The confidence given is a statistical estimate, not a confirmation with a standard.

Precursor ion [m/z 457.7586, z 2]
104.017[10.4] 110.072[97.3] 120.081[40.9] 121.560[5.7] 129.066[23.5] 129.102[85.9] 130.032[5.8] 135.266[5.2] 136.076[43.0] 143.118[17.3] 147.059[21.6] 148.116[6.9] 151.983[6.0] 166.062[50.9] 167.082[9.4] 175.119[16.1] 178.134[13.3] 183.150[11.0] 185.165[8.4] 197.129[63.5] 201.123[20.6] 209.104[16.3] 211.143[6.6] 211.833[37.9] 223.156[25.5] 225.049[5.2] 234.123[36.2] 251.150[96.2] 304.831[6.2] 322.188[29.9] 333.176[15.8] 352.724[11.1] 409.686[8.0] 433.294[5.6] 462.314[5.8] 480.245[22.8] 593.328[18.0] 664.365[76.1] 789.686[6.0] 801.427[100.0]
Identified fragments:
333.176 y3
480.245 y4
593.328 y5
664.365 y6
801.427 y7
251.150 b2
322.188 b3
129.102 y1-H2O
223.156 a2
209.104 internal HA
110.072 immonium H
120.081 immonium F
Sequence: LHAIFGEK
Chance of being right: 0.99
Other contenders: none found
Modifications: none; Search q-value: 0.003; Protein's organism: Bacillus subtilis; Measured neutral mass: 913.503 Da; Cleavage: one end was not made by the enzyme; Order not shown by the fragments: G6-K8

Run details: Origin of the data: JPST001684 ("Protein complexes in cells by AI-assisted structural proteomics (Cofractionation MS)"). The sample under study is from Bacillus subtilis subsp. subtilis str. 168. Sample conditions: strain: 168. The peptides result from digestion with trypsin. Measurements were performed with Q Exactive as the instrument.